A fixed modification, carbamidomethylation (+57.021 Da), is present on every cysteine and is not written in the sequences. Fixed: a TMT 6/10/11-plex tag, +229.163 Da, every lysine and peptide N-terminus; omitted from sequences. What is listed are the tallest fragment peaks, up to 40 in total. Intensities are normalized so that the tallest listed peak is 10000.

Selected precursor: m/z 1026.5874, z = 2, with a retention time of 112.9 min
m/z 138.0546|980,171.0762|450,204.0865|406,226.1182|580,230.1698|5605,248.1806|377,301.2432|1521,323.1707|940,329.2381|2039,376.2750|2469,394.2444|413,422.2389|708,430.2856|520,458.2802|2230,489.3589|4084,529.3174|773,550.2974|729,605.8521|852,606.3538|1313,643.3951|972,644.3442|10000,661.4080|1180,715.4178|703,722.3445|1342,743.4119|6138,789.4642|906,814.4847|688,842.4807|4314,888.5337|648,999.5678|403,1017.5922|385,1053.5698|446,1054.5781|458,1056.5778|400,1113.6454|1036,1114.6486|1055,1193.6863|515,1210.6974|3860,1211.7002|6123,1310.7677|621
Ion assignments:
376.2750	y1 +K
489.3589	y2 +L
661.4080	y4 +GD
789.4642	y5 +Q
888.5337	y6 +V
1113.6454	y8 +PQ
1210.6974	y9 +P
605.8521	y9 2+
329.2381	b1 +V
458.2802	b2 +E
529.3174	b3 +A
644.3442	b4 +D
743.4119	b5 +V
842.4807	b6 +V
643.3951	y4-H2O
999.5678	y7-NH3
301.2432	a1
430.2856	a2
715.4178	a5
814.4847	a6
1017.5922	p-H2O 2+
226.1182	int(PQ)
323.1707	int(PPQ)
422.2389	int(VPPQ)
550.2974	int(PPQVQ)
230.1698	tag ion
1114.6486	y8 isotope
Peptide call: VEADVVPPQVQGDLK (99%)
PTMs: only the fixed ones
Error: -3.2 ppm
Bonds covered: 12 of 14
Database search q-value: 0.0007
Stretches of unproven order: P8-Q9, G12-D13

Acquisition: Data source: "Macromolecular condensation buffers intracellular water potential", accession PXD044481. The sample originates from Mus musculus. Sample conditions: material: primary lung fibroblasts; tmt channels: control, hypoosmotic, hyperosmotic, low temperature, high temperature (duplicates) mixed in one run. The enzyme used for digestion was trypsin. Which instrument and fragmentation? Q Exactive and HCD.